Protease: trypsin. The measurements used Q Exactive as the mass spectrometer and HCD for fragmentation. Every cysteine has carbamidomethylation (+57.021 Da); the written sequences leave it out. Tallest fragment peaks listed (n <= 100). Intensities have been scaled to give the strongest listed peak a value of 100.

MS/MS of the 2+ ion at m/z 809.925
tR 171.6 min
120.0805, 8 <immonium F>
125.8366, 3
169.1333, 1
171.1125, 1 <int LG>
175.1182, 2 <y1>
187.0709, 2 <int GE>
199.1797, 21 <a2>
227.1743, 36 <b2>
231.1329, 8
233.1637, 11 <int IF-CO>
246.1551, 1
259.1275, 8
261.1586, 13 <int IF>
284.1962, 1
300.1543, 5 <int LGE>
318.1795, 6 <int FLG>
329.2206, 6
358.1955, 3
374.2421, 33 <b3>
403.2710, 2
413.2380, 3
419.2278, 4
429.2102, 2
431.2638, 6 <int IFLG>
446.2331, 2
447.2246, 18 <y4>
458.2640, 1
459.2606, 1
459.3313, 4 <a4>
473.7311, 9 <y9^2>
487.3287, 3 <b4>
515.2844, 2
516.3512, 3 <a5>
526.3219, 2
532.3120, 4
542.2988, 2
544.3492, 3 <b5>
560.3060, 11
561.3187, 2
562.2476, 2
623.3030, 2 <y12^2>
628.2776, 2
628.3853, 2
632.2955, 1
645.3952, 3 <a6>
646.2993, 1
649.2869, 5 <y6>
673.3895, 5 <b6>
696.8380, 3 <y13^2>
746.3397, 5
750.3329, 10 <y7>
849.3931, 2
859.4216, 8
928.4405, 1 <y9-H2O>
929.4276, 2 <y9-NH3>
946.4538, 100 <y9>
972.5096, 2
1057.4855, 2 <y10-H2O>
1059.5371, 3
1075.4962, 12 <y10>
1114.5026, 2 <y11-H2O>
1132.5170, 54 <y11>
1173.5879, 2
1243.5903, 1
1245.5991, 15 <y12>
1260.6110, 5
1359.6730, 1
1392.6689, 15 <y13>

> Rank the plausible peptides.
IIFLGEPVTSDSANR
Match confidence: 99%
Also possible: -

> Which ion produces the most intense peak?
The peak at m/z 946.4538 comes from y9, that is, the last 9 residues (PVTSDSANR), charge 1+.

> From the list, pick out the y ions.
y1, y4, y6, y7, y9, y10, y11, y12 and y13.

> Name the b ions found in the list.
b2, b3, b4, b5 and b6.